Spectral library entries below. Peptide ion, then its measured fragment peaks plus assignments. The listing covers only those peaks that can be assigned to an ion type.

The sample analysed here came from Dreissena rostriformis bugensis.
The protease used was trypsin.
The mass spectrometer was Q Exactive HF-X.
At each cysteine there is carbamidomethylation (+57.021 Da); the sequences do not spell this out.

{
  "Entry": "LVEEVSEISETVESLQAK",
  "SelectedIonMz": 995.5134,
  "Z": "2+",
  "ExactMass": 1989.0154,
  "x": [129.102, 147.113, 185.164, 201.124, 213.159, 218.150, 229.118, 259.092, 329.182, 342.202, 346.210, 358.160, 443.250, 459.291, 471.243, 542.315, 546.325, 570.315, 675.366, 774.440, 875.474, 1004.523, 1091.549, 1204.641, 1333.670, 1420.702],
  "int": [25, 21, 56, 17, 65, 14, 29, 39, 13, 34, 23, 50, 17, 15, 58, 13, 35, 15, 37, 18, 28, 21, 100, 46, 13, 59],
  "annotation": ["y1-H2O+", "y1+", "a2+", "y2-NH3+", "b2+", "y2+", "internal-VE", "internal-EE", "y3-NH3+", "b3+", "y3+", "internal-VEE", "a4+", "y4+", "b4+", "a5+", "y5+", "b5+", "y6+", "y7+", "y8+", "y9+", "y10+", "y11+", "y12+", "y13+"]
}
How sure: high